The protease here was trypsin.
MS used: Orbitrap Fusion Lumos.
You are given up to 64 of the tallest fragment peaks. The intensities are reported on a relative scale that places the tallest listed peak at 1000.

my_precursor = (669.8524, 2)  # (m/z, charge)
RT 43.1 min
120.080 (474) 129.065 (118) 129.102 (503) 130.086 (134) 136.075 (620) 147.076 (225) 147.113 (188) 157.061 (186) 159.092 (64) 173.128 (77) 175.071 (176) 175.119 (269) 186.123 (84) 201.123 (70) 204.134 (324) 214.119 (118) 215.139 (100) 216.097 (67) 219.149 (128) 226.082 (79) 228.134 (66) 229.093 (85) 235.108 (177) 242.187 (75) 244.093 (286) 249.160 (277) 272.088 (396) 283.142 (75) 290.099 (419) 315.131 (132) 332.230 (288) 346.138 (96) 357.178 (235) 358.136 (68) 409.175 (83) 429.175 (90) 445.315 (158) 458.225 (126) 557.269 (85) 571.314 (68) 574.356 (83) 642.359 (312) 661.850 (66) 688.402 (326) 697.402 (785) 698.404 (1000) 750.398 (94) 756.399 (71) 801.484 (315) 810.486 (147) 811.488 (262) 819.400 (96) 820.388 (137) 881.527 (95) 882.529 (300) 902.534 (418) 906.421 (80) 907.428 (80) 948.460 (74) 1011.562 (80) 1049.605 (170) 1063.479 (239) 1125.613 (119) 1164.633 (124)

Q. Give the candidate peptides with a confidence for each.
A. SSDFTLNELKGK (99%)

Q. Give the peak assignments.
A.
129.10 → y1-H2O
120.08 → imm F
290.10 → b3
902.53 → y8
272.09 → b3-H2O
688.40 → y6
204.13 → y2
801.48 → y7
332.23 → y3
357.18 → internal-LNE
147.08 → a2
147.11 → y1
157.06 → b2-H2O
175.07 → b2
1049.61 → y9
445.32 → y4
130.09 → y1-NH3
458.23 → internal-TLNE
1164.63 → y10
186.12 → y2-H2O
574.36 → y5

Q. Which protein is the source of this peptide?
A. Serotransferrin (LOC113916747, A0A6J2CBT6), residues 123 to 134.

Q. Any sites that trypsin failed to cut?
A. missed=1; after K10.

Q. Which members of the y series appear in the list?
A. y1, y2, y3, y4, y5, y6, y7, y8, y9 and y10.